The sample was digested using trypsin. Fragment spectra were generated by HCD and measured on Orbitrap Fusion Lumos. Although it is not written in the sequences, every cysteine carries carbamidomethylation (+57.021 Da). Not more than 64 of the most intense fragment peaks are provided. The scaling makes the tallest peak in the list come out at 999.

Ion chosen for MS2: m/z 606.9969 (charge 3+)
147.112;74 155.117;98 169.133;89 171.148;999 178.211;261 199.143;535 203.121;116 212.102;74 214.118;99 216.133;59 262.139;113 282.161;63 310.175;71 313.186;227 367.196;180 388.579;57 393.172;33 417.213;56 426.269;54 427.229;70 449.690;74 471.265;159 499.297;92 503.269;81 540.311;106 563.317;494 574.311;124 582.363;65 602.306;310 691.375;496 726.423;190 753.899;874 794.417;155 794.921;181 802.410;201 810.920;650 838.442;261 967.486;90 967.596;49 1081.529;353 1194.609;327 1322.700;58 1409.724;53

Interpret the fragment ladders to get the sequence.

Precursor record: m/z 606.9969 | charge 3+ | neutral mass 1817.969 Da.

The y-ion series, read from the C-terminus, with a start of 19.018 (water plus a proton):
y1 147.112: +128.094 = K
y2 310.175: +163.063 = Y
y3 367.196: +57.021 = G
y5 563.317: +196.121 = maybe P + V; order not shown
y ion 691.375: +128.058 = maybe Q, or A + G; order not shown
y ion 838.442: +147.067 = F
y ion 967.486: +129.044 = E
y ion 1081.529: +114.043 = N
y ion 1194.609: +113.080 = L/I
y ion 1322.700: +128.091 = K
y ion 1409.724: +87.024 = S
MH+ - last y ion: 409.25 = a gap that this step does not resolve

The b ions, taken from the N-terminus, build up from a proton (1.007):
b2 199.143: +198.136 = tentatively V + V
b3 313.186: +114.043 = N

From b 313.186, y 1409.724 and the neutral mass: 97.07 = P

These singly charged ions give only part of the sequence: [198.136 Da]NPSKLNEF[128.058 Da][196.121 Da]GYK. Each L may be isoleucine.

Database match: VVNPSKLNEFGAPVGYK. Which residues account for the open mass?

198.136 = VV (calculated 198.137)
128.058 = GA (calculated 128.059)
196.121 = PV (calculated 196.121)
Its calculated mass is 1817.968 Da, and the precursor gives 1817.969.

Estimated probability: 0.99
Peak labels: 147.112 -> y(1)+ | 310.175 -> y(2)+ | 367.196 -> y(3)+ | 563.317 -> y(5)+ | 282.161 -> y(5)++ | 691.375 -> y(7)+ | 838.442 -> y(8)+ | 967.486 -> y(9)+ | 1081.529 -> y(10)+ | 1194.609 -> y(11)+ | 1322.700 -> y(12)+ | 1409.724 -> y(13)+ | 753.899 -> y(14)++ | 810.920 -> y(15)++ | 199.143 -> b(2)+ | 313.186 -> b(3)+ | 802.410 -> y(15)-NH3++ | 171.148 -> a(2)+ | 212.102 -> internal-NP | 214.118 -> internal-VN | 216.133 -> internal-SK | 417.213 -> internal-PVGY | 426.269 -> internal-PSKL | 427.229 -> internal-NPSK | 540.311 -> internal-PSKLN